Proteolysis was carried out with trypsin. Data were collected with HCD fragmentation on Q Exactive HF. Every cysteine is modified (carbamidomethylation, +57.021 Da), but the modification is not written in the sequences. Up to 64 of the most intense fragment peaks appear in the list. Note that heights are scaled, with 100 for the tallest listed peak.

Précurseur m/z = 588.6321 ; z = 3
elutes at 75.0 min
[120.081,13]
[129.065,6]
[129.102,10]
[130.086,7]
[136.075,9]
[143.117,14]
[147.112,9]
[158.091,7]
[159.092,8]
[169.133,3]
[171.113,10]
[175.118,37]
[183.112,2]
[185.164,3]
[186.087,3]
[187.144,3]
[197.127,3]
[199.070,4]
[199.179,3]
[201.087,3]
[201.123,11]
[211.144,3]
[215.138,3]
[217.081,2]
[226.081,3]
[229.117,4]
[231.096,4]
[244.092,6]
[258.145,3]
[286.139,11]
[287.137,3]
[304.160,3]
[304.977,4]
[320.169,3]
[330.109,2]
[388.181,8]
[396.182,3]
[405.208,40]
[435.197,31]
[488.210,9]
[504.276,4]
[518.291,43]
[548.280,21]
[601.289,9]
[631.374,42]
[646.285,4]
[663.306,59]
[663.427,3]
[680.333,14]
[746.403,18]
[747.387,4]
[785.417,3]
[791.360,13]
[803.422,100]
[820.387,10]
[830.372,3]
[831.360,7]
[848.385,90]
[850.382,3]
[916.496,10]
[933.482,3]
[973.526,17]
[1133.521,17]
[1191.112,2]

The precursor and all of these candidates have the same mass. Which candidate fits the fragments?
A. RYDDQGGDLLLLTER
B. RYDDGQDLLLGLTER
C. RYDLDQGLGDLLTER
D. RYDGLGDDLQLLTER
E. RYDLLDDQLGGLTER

Candidate C, RYDLDQGLGDLLTER. How many b and y ions match? 8 for A, 6 for B, 16 for C, 8 for D and 7 for E.

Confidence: 99%
Peaks accounted for: y7 803.422 | b7 848.385 | b5 663.306 | y4 518.291 | y5 631.374 | y3 405.208 | y1 175.118 | b3 435.197 | b4 548.280 | y6 746.403 | y9 973.526 | b10 1133.521 | int. GL-28 143.117 | b6 791.360 | int. LGD 286.139 | int. DL-28 201.123 | a7 820.387 | int. GL 171.113 | imm. Y 136.075 | y3-17 388.181 | b7-17 831.360 | y1-17 158.091 | int. DQ 244.092 | int. TE 231.096 | b5-17 646.285 | int. DL 229.117 | int. LT-18 197.127 | y2-17 287.137 | y7-18 785.417 | b7-18 830.372 | int. LT-28 187.144 | y2 304.160 | b6(2+) 396.182 | int. LT 215.138 | int. QG 186.087 | b2 320.169